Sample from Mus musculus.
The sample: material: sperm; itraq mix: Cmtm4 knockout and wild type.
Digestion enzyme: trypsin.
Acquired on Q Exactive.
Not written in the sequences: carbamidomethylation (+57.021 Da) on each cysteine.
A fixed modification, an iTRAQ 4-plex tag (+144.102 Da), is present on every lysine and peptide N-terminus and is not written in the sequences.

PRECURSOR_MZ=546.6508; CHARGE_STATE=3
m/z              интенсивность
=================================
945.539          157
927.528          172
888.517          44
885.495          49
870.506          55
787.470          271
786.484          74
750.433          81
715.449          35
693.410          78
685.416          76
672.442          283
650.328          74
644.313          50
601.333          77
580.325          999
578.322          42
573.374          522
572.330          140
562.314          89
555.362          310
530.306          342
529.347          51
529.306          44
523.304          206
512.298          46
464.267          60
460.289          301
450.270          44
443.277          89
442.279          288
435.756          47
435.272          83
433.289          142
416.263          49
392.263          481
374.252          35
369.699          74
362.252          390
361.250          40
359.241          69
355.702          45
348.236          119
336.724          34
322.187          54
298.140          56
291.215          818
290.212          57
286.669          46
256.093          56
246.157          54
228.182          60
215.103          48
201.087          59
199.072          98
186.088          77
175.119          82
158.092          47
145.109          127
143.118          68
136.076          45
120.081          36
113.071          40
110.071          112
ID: TLTIVDTGIGMTK (uncertain, 50%) / TLTLVDTGIGMTK (uncertain, 50%)
Interpreted peaks for the leading candidate: whole tag 145.109; internal VD 215.103; b1 246.157; y1 291.215; b2 359.241; y2-18 374.252; y2 392.263; b3-18 442.279; b3 460.289; y3 523.304; b4-18 555.362; y4-18 562.314; b4 573.374; y4 580.325; b5 672.442; y5 693.410; y6 750.433; b6 787.470; b7-18 870.506; b7 888.517; b8-18 927.528; b8 945.539